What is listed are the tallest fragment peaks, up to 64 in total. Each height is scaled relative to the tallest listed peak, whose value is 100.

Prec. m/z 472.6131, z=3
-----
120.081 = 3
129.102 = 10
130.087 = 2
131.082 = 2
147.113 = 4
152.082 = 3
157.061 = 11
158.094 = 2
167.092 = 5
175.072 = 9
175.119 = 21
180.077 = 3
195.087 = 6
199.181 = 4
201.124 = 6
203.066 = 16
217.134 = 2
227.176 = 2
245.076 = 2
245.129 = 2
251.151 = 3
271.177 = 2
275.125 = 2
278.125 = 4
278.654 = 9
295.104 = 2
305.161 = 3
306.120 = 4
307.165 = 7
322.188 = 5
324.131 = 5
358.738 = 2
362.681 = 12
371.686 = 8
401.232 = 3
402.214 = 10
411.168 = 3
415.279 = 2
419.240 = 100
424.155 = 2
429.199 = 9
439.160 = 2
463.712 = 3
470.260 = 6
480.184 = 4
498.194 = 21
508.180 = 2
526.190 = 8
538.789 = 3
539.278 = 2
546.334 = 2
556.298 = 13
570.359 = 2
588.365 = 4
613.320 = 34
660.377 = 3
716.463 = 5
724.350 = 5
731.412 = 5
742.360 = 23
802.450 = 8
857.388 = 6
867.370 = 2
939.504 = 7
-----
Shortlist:
1) ILLHHAANSVK(cam)R, tentative
Measured neutral mass: 1414.817 Da
Fragment matches: [(158.094, "y1-NH3"), (175.119, "y1"), (199.181, "a2"), (227.176, "b2"), (470.260, "y8^2+"), (538.789, "y9^2+"), (546.334, "y4"), (660.377, "y5"), (731.412, "y6"), (802.450, "y7"), (939.504, "y8")]

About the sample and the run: The sample under study is from Mus musculus. Recorded for this sample: material: liver; extract: carbamyl-lysine peptide immunoenrichment. Proteins were proteolysed with trypsin. MS instrument: Orbitrap Fusion Lumos | fragmentation: HCD.